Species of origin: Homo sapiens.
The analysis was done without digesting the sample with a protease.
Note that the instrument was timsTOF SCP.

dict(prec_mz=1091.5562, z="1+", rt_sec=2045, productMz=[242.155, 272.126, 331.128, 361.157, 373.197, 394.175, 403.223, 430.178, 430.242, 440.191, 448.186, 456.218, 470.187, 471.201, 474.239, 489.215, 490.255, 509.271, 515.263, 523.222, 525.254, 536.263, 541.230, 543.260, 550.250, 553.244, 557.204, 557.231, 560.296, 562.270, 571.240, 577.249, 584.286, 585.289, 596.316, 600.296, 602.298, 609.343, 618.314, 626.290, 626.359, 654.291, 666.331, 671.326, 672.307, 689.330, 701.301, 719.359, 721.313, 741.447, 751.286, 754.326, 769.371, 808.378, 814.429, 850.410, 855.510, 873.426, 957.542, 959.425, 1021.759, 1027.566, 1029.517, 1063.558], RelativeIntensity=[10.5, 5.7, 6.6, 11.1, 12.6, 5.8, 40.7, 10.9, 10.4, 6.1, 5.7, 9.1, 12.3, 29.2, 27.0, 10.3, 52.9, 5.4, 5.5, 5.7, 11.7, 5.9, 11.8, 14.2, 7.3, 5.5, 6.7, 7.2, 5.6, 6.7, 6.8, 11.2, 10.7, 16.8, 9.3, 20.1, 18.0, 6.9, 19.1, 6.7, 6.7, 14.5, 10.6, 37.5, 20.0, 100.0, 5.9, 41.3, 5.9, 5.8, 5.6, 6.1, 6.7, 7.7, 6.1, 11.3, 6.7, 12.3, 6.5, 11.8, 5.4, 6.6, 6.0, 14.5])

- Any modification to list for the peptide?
  None.

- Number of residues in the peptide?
  Number of residues: 10.

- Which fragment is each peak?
  y4+ = 403.223, y5+ +S = 490.255, y6+ +Q = 618.314, y7+ +T = 719.359, y8+ +M = 850.410, b2+ +IQ = 242.155, b3+ +M = 373.197, b4+ +T = 474.239, b5+ +Q = 602.298, b6+ +S = 689.330, b8+ +PS = 873.426, y6-H2O+ = 600.296, b5-H2O+ = 584.286, b5-NH3+ = 585.289, b6-H2O+ = 671.326, b6-NH3+ = 672.307, b7-NH3+ = 769.371, SPS internal = 272.126, QMT internal = 361.157, MTQS internal = 448.186, QMTQ internal = 489.215

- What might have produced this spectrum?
  IQMTQSPSSL, 0.99